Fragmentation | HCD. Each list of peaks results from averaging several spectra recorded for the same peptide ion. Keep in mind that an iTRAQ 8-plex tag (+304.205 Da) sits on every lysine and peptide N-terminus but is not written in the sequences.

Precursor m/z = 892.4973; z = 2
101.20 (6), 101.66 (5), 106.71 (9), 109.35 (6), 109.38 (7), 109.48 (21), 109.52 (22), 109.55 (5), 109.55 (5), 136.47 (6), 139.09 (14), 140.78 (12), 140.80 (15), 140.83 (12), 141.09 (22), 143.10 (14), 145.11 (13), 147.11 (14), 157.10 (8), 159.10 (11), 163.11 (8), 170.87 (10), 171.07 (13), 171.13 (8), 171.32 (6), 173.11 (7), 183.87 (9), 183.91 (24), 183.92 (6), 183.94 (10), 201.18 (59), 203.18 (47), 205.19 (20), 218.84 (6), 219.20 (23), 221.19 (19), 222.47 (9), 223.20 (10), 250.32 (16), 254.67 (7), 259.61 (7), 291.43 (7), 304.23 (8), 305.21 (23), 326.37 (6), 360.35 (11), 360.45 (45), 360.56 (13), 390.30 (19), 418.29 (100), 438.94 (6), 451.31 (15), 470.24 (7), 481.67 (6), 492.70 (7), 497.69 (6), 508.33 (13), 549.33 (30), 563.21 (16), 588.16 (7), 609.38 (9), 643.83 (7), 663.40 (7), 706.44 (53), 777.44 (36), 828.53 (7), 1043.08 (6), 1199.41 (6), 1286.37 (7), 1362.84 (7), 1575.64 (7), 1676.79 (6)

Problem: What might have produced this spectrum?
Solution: IMLDWDPTGK (99%)

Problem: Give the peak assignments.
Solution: 305.21 whole tag, 390.30 a(1), 418.29 b(1), 451.31 y(1), 508.33 y(2), 549.33 b(2), 609.38 y(3), 706.44 y(4), 777.44 b(4)

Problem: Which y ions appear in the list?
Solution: y1, y2, y3 and y4.

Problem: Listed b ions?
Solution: b1, b2 and b4.

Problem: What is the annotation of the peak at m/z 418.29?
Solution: m/z 418.29, ion b(1), the first residue (I), charge 1+.

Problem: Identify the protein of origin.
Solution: Small ribosomal subunit protein uS3z (RPS3A, Q9SIP7), residues 188 to 197.